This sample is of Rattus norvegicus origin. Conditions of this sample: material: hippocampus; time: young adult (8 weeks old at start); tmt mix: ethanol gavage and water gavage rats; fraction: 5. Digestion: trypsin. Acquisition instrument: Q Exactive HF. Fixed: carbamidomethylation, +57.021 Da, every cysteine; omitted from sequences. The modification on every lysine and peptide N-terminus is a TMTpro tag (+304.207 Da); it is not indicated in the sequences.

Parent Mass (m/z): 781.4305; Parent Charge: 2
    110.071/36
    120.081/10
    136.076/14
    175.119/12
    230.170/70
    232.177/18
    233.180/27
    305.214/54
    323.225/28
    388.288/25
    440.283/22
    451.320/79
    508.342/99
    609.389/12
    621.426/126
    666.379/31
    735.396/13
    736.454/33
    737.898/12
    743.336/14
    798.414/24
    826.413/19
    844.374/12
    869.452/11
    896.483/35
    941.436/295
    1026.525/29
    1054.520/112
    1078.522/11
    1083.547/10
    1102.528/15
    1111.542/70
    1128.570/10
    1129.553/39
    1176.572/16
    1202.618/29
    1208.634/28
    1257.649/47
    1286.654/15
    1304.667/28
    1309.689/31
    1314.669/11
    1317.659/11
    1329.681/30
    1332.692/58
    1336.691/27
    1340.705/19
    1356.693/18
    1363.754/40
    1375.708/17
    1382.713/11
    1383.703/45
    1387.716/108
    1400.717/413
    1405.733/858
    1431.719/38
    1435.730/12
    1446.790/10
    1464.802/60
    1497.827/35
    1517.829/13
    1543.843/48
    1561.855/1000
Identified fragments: [(451.320, "y1+"), (508.342, "y2+"), (621.426, "y3+"), (736.454, "y4+"), (896.483, "y5+"), (666.379, "b3+"), (826.413, "b4+"), (941.436, "b5+"), (1054.520, "b6+"), (1111.542, "b7+"), (798.414, "a4+"), (1026.525, "a6+"), (1083.547, "a7+"), (1561.855, "precursor+"), (136.076, "imm Y"), (305.214, "cleaved tag")]
Sequence: PTYCDLGK
Estimated confidence: confident, 98%
Other candidates: n/a
Elemental formula: C57[13C]14H114N12[15N]4O20S | Precursor error: -0.2 ppm | Bonds covered: 5 of 7 | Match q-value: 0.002 | Protein match: Non-selective voltage-gated ion channel VDAC3 (Vdac3, Q9R1Z0) | Position in protein: 5-12 | Protein's organism: Rattus norvegicus | Measured neutral mass: 1560.846 Da | Specificity: one end was not made by the enzyme